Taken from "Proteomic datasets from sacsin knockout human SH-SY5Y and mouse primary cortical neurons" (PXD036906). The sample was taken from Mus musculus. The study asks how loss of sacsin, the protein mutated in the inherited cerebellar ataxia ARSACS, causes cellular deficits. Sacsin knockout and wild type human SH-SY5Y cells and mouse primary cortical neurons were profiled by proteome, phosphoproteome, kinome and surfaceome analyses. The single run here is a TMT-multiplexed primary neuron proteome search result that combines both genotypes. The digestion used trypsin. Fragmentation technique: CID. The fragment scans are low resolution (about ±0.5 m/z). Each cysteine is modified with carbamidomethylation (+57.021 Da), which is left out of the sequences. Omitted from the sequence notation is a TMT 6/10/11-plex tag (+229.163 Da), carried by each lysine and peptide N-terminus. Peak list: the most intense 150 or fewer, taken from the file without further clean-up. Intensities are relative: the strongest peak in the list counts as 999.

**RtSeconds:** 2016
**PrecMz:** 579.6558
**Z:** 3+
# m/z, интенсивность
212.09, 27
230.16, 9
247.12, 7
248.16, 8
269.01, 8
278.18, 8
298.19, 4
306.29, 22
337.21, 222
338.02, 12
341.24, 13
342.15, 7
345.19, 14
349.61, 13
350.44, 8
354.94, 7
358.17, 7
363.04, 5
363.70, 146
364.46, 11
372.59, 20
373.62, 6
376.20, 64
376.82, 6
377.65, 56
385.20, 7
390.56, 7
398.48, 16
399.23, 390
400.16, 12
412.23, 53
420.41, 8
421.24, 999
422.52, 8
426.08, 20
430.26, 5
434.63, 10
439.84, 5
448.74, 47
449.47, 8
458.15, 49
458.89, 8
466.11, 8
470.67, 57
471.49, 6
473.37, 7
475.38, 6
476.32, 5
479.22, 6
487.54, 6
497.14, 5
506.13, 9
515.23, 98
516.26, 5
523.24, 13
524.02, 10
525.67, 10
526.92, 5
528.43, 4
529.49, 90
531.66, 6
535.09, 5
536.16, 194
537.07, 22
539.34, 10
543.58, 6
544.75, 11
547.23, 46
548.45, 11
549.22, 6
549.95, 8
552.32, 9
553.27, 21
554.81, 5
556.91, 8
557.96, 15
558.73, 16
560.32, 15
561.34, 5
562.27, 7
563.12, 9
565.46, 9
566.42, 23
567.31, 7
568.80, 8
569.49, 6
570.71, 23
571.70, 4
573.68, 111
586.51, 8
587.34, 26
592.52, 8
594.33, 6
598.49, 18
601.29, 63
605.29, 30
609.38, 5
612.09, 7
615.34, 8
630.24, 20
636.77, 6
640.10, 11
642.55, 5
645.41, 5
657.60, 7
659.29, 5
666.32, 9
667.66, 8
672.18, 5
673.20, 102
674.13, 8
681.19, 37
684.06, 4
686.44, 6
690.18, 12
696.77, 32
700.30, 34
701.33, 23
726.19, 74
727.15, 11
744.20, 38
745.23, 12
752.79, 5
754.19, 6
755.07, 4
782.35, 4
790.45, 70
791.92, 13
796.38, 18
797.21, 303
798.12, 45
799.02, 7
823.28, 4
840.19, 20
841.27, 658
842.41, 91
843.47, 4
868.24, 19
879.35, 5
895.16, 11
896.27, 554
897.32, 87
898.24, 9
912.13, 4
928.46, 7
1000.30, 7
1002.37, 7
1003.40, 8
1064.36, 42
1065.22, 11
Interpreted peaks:
| m/z | ion |
|---|---|
| 376.20 | y1 |
| 536.16 | y2 |
| 673.20 | y3 |
| 337.21 | y3++ |
| 744.20 | y4 |
| 841.27 | y5 |
| 421.24 | y5++ |
| 470.67 | y6++ |
| 696.77 | y11++ |
| 458.15 | b2 |
| 515.23 | b3 |
| 797.21 | b6 |
| 399.23 | b6++ |
| 896.27 | b7 |
| 448.74 | b7++ |
| 1064.36 | b9 |
| 601.29 | b10++ |
| 681.19 | b11++ |
| 363.70 | b5++ or y4-H2O++ |
| 573.68 | prec-H2O+++ |
| 516.26 | b3 13C |
| 537.07 | y2 13C |
| 674.13 | y3 13C |
| 745.23 | y4 13C |
| 798.12 | b6 13C |
| 842.41 | y5 13C |
| 897.32 | b7 13C |
| 1065.22 | b9 13C |
Call: DLGPNAVPAHCK
ID confidence: secure, 99%
Modifications: only the fixed ones; Error: +0.6 ppm; Intensity explained: 75%; Cleavages seen: 9 of 11; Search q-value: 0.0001; Taxon: Mus musculus